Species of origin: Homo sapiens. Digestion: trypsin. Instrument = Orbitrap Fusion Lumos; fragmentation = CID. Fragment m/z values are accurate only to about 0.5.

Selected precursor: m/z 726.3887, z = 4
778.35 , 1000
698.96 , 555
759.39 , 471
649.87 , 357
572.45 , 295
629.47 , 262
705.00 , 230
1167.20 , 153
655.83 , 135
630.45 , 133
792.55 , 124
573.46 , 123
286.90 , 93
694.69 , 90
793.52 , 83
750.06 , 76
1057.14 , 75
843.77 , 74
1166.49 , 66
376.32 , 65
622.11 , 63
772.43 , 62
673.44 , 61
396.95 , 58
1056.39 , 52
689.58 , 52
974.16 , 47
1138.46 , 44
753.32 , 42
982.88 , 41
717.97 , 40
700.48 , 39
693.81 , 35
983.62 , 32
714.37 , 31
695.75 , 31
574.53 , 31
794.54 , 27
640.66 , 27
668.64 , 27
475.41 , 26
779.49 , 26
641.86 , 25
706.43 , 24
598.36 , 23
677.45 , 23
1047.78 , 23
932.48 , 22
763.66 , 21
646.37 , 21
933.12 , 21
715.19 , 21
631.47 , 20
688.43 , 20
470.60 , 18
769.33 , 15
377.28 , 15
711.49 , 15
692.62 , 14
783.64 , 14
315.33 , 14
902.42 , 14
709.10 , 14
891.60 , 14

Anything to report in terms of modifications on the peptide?
The answer is yes: a TMT 6/10/11-plex tag on the N-terminus, oxidation on M8 and a TMT 6/10/11-plex tag on K22.

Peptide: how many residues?
Its length is 22 residues.

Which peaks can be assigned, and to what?
  286.90 y3++ or b3++
  376.32 y1+
  377.28 y1+ M+1
  475.41 y2+
  572.45 y3+ or b3+
  629.47 y4+
  630.45 y4+ M+1
  792.55 y5+

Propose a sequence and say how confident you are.
  (+229.16)-QLTLQHHM(+15.99)GSADLNATFYGPVK(+229.16) | near certain